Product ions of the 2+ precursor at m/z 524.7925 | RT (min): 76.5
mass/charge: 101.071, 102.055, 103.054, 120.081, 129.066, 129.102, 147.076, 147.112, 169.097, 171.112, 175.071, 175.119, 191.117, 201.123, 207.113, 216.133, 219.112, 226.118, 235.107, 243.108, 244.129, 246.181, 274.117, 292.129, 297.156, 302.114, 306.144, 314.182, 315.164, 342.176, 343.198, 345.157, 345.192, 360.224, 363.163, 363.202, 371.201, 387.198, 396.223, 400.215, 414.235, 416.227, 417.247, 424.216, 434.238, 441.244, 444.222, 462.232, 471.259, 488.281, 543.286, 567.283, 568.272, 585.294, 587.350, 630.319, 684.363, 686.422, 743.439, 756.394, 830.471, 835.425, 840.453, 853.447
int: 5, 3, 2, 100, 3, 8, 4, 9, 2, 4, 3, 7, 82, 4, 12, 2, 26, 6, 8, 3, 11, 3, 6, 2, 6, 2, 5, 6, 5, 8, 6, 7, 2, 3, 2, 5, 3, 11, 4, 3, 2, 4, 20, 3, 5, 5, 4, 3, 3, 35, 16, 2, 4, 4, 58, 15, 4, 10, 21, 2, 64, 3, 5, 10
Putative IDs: {"AFSGVVAGNVK": "very strong, 99%"}
Formula: C47H77N13O14 | Explained intensity: 81% | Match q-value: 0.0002 | Taxon: Vibrio cholerae | Residues whose order the peaks leave open: A1-F2
Assigned peaks: 101.071 = internal-AG-CO; 120.081 = immonium F; 129.066 = internal-AG; 129.102 = y1-H2O; 147.112 = y1; 171.112 = internal-VA; 191.117 = a2; 207.113 = internal-FS-CO; 219.112 = b2; 226.118 = internal-SGV-H2O; 235.107 = internal-FS; 243.108 = internal-AGN; 244.129 = internal-SGV; 246.181 = y2; 274.117 = internal-FSG-H2O; 292.129 = internal-FSG; 306.144 = b3; 342.176 = internal-VAGN; 343.198 = y3-NH3; 345.157 = b4-H2O; 360.224 = y3; 363.163 = b4; 400.215 = y4-NH3; 417.247 = y4; 434.238 = a5; 444.222 = b5-H2O; 462.232 = b5; 471.259 = y5-NH3; 488.281 = y5; 543.286 = b6-H2O; 587.350 = y6; 686.422 = y7; 743.439 = y8; 830.471 = y9

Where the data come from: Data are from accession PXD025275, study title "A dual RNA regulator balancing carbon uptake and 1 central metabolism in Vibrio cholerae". Organism(s): Vibrio cholerae O1 biovar El Tor str. N16961. Enzyme used for proteolysis: trypsin. Run on Q Exactive Plus, fragmented with HCD.